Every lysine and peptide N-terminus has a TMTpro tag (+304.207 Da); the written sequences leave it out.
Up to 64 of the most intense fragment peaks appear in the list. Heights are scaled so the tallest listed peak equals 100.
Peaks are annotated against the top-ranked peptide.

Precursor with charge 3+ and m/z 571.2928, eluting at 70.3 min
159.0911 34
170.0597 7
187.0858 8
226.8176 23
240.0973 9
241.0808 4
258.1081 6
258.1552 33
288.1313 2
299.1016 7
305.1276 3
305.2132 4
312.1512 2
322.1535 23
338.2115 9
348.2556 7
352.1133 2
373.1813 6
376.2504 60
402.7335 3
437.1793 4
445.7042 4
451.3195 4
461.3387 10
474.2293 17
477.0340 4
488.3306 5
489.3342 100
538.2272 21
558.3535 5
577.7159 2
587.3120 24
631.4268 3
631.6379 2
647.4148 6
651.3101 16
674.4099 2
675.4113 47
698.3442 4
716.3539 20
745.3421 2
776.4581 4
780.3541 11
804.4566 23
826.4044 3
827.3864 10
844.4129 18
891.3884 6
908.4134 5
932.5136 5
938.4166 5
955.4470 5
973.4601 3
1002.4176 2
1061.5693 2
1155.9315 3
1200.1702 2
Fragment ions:
322.1535	y2
437.1793	y3
538.2272	y4
651.3101	y5
780.3541	y6
908.4134	y7
376.2504	b1
489.3342	b2
675.4113	b3
804.4566	b4
932.5136	b5
258.1552	y2-64
305.1276	y2-17
373.1813	y3-64
474.2293	y4-64
587.3120	y5-64
716.3539	y6-64
844.4129	y7-64
891.3884	y7-17
445.7042	y7-18^2
973.4601	y8-64
348.2556	a1
461.3387	a2
647.4148	a3
776.4581	a4
240.0973	internal EQ-18
258.1081	internal EQ
159.0911	imm. W
305.2132	cleaved tag
Sequence: AIWEQELTDM[Oxidation]R
Reliability: confident, 99%
Formula: C68[13C]7H119N17[15N]2O24S
Error: -0.3 ppm
Share of listed intensity explained: 80%
Bonds covered: 9 of 10
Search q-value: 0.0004
Residues whose order the peaks leave open: M10-R11

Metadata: Proteolysis: trypsin. The data come from Orbitrap Fusion Lumos.